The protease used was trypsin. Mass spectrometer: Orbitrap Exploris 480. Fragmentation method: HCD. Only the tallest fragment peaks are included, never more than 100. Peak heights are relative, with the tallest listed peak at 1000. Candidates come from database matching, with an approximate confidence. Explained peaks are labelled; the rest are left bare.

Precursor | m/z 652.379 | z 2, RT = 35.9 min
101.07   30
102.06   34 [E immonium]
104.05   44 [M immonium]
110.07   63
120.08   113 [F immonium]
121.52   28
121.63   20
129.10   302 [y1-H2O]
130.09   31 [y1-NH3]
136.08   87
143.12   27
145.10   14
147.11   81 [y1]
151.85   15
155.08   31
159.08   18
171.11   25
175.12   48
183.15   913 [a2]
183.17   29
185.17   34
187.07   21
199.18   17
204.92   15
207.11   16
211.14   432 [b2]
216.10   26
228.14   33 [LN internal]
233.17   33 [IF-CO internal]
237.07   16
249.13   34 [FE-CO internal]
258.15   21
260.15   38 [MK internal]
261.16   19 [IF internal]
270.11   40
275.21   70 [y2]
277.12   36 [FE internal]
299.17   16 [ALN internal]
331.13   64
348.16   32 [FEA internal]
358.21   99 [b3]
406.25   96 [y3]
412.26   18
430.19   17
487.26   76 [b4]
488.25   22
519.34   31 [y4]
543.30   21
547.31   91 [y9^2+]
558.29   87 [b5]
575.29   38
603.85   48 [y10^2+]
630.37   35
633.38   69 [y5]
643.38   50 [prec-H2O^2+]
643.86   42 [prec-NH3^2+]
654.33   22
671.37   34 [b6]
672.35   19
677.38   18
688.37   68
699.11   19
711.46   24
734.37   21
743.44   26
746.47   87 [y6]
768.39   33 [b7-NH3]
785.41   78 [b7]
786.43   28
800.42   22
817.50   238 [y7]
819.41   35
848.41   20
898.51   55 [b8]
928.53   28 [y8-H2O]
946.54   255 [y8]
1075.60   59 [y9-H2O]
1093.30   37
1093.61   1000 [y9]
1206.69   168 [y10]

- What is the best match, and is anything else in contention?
  #1 PIFEALNIMKK, 0.99

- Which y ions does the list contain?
  y1, y2, y3, y4, y5, y6, y7, y8, y9 and y10.

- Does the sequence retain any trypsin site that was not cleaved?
  The enzyme failed to cut after K10, giving a count of 1.

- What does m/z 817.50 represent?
  m/z 817.50 is y7: the last 7 residues (ALNIMKK), charge 1+.